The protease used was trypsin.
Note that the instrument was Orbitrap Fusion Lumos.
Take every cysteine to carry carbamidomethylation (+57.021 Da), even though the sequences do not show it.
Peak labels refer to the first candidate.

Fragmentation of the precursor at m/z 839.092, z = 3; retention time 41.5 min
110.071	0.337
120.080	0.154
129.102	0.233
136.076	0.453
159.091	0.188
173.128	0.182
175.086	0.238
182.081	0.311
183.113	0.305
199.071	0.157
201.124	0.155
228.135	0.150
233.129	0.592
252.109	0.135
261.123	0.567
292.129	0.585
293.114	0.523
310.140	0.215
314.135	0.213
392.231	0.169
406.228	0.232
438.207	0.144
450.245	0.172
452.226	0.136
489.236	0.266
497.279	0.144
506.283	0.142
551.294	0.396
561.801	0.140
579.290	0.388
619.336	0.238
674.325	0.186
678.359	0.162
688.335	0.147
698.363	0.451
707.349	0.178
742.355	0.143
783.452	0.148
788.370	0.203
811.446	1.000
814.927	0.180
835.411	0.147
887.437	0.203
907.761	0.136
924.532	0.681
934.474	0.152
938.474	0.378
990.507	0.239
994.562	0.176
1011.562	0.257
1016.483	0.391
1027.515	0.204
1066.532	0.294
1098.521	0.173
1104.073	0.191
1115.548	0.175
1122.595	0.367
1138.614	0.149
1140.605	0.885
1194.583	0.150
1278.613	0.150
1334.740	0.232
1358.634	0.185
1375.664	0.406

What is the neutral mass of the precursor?
In daltons, 2514.254, from (m/z − 1.00728) × 3.

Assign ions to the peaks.
* 110.071 = immonium H
* 120.080 = immonium F
* 136.076 = immonium Y
* 173.128 = int(LS-CO)
* 182.081 = y1
* 183.113 = int(LS-H2O)
* 201.124 = int(LS)
* 228.135 = int(VQ)
* 233.129 = int(PY-CO)
* 252.109 = int(NH)
* 261.123 = int(PY)
* 292.129 = y2-H2O
* 293.114 = y2-NH3
* 310.140 = y2
* 314.135 = int(SEP)
* 406.228 = b7^2
* 438.207 = b4
* 450.245 = int(VNHV)
* 489.236 = int(EPYV)
* 497.279 = b9-H2O^2
* 506.283 = b9^2
* 551.294 = b5
* 561.801 = b10-H2O^2
* 619.336 = b11^2
* 674.325 = y5
* 688.335 = y11^2
* 698.363 = b6
* 783.452 = a7
* 788.370 = y6
* 811.446 = b7
* 814.927 = b14^2
* 887.437 = y7
* 924.532 = b8
* 1011.562 = b9
* 1016.483 = y8
* 1098.521 = y9-NH3
* 1115.548 = y9
* 1122.595 = b10-H2O
* 1140.605 = b10
* 1278.613 = y10
* 1358.634 = y11-NH3
* 1375.664 = y11

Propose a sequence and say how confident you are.
#1 KGHDIFILSEPYVEVNHVQQY [99%]

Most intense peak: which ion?
m/z 811.446 is due to b7, that is, the first 7 residues (KGHDIFI), charge 1+.

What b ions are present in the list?
b4, b5, b6, b7, b8, b9, b10, b11 and b14.